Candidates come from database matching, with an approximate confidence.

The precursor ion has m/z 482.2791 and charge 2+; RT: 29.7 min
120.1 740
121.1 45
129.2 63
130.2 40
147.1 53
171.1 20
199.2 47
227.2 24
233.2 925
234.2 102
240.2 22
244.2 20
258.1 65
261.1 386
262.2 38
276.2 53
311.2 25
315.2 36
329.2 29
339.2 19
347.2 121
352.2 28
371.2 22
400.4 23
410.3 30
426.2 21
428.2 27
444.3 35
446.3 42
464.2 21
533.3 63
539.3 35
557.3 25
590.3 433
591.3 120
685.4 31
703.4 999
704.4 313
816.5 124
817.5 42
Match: FLLGSVAEK (confidence 99%)
Monoisotopic mass: 962.5437 Da; Share of listed intensity explained: 71%; Bond coverage: 8 of 8; Protein: Universal stress protein (MCON_0171, F4BUJ8); Protein positions: 120-128; Taxon: Methanothrix soehngenii; Order not shown by the fragments: none
Peak identities: 129.2 y1-H2O, 147.1 y1, 233.2 a2, 261.1 b2, 276.2 y2, 329.2 y3-H2O, 347.2 y3, 428.2 y4-H2O, 446.3 y4, 533.3 y5, 590.3 y6, 591.3 y6 isotope, 685.4 y7-H2O, 703.4 y7, 704.4 y7 isotope, 816.5 y8

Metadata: Sample details: organism: Ruminiclostridium cellulolyticum + Desulfovibrio vulgaris + Methanospirillum hungatei + Methanosaeta concilii; strain: H10 + Hildenborough + JF-1 + GP6; material: cells (quad-culture cell pellet); medium: modified VM medium with 10 g/L cellulose. Enzyme used for proteolysis: trypsin. Instrument: LTQ Orbitrap Elite; fragmentation: HCD. Fragments were measured at unit resolution, so match them within 0.5 m/z.